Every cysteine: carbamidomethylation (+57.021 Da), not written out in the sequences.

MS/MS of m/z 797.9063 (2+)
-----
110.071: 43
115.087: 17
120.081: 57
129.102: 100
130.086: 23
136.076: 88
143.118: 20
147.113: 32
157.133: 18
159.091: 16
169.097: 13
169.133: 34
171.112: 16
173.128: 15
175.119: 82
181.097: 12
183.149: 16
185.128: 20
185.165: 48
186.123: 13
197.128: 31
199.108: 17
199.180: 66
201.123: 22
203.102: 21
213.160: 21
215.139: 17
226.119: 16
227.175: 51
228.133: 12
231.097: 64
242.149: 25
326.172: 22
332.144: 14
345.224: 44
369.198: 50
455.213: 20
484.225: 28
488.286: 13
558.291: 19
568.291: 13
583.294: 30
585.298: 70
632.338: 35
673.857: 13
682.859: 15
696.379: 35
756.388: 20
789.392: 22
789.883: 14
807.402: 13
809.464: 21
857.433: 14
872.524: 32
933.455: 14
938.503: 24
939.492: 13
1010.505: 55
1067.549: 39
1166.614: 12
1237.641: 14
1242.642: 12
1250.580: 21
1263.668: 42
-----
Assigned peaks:
110.071 H immonium
175.119 y1
203.102 a2
231.097 b2
326.172 internal PVE
332.144 b3
369.198 y3
455.213 internal PVEE
484.225 y4
583.294 y5
632.338 y11 2+
673.857 y12-H2O 2+
682.859 y12 2+
696.379 y6
789.392 precursor-NH3 2+
809.464 y7
938.503 y8
1067.549 y9
1166.614 y10
1263.668 y11
Best candidate: TETPVEEILVDGHR
Reliability: confident, 99%
Molecular formula: C68H111N19O25
Calculated mass: 1593.7999 Da
Precursor error: -1.1 ppm
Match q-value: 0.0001
Observed mass: 1593.798 Da

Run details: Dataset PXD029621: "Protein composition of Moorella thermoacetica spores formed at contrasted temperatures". Organism: Moorella thermoacetica ATCC 39073. Spores lysed by bead beating, proteins given a short SDS-PAGE migration and in-gel trypsin digestion; nanoLC C18 75-min gradient on a Q Exactive Plus, data-dependent HCD, label-free spectral counting. The sample: strain: ATCC 39073; material: spores; treatment: sporulation at 55 °C; medium: meat liver agar; extract: total spore protein extract. Cleavage enzyme: trypsin. These are HCD spectra acquired on Exactive Plus.